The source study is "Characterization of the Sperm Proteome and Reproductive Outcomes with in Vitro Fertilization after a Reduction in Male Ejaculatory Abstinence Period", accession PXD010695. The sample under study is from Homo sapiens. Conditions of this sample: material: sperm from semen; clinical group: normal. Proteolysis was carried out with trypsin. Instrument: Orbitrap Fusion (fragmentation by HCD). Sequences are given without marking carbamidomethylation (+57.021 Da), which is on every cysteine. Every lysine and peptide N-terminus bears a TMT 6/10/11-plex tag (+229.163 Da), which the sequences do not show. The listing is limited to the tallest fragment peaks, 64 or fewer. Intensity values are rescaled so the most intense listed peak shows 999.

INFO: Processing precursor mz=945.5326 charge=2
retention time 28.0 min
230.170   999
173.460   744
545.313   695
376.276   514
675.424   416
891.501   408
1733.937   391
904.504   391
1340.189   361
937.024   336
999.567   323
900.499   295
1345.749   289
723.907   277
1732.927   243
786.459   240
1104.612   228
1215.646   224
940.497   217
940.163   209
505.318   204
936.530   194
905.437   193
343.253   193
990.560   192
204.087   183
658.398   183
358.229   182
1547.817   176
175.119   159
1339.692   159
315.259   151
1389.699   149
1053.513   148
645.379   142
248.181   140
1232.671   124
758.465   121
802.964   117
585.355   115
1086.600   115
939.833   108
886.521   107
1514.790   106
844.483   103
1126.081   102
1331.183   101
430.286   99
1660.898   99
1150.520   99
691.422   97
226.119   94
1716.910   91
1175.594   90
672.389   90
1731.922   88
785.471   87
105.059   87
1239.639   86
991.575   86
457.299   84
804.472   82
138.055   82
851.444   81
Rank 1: LSDLQNVSEGLEK (confidence 0.99)
Modified residues: only the fixed ones
Chemical formula: C76[13C]8H142N18[15N]2O28
Explained intensity: 52%
Cleavages seen: 11 of 12
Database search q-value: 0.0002
Protein match: Dynein axonemal heavy chain 10 (DNAH10, Q8IVF4)
Protein positions: 1537-1549
Taxon: Homo sapiens
Neutral mass: 1889.051 Da
Order not shown by the fragments: G10-L11
Assignments:
* 230.17 = tag ion
* 545.31 = b(3)
* 376.28 = y(1)
* 675.42 = y(4)
* 891.50 = y(6)
* 937.02 = prec-NH3++
* 999.57 = b(7)
* 900.50 = b(6)
* 1345.75 = y(10)
* 786.46 = b(5)
* 1104.61 = y(8)
* 1215.65 = b(9)
* 505.32 = y(2)
* 936.53 = prec-H2O++
* 343.25 = b(1)
* 990.56 = y(7)
* 658.40 = b(4)
* 1547.82 = y(12)
* 315.26 = a(1)
* 1232.67 = y(9)
* 758.47 = a(5)
* 1086.60 = b(8)
* 1514.79 = b(12)
* 430.29 = b(2)
* 804.47 = y(5)
Likely co-fragmented peptide: QVQSLTCEVDALKGTNESLER, 3+, precursor 945.84. Ions: y(1) 175.12, b(2) 457.30, b(3) 585.36, b(4) 672.39, b(5) 785.47, b(6) 886.52, y(8) 905.44, b(8) 1175.59, y(13) 1660.90